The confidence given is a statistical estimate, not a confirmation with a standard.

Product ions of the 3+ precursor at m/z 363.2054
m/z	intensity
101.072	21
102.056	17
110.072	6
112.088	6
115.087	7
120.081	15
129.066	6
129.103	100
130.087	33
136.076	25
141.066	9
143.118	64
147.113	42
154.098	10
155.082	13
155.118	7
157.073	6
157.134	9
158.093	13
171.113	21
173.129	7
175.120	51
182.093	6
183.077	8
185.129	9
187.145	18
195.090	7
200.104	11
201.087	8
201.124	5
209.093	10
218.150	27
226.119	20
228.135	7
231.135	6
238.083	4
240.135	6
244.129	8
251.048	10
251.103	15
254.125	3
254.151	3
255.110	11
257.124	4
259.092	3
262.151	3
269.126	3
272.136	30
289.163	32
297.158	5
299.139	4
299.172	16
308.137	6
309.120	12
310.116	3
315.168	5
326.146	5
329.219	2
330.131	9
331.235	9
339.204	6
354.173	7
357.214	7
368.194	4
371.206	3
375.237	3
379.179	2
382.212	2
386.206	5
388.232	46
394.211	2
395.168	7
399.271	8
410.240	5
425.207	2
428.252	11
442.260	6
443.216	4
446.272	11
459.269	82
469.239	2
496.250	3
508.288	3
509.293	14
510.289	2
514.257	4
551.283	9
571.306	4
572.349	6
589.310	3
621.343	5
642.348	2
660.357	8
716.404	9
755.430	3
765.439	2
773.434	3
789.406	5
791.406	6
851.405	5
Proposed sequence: ADKIAEELAK 90%
Molecular formula: C47H82N12O17
Monoisotopic mass: 1086.5921 Da
Explained intensity: 24%
Bonds covered: 5 of 9
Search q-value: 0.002
Order not shown by the fragments: A1-K3, A5-E7
Annotated peaks: 102.056 -> immonium E; 129.103 -> y1-H2O; 130.087 -> y1-NH3; 147.113 -> y1; 201.124 -> y2-NH3; 218.150 -> y2; 297.158 -> b3-H2O; 315.168 -> b3; 331.235 -> y3; 410.240 -> b4-H2O; 428.252 -> b4; 571.306 -> y5-H2O; 642.348 -> y6-H2O; 660.357 -> y6; 755.430 -> y7-H2O

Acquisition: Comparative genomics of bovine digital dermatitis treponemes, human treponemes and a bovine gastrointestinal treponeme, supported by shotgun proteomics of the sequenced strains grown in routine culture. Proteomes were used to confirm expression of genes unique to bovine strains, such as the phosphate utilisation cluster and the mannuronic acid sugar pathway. Conditions of this sample: organism: Treponema sp. T19; material: cell pellet. Peptides were produced with trypsin as the protease. The spectra were recorded on Q Exactive.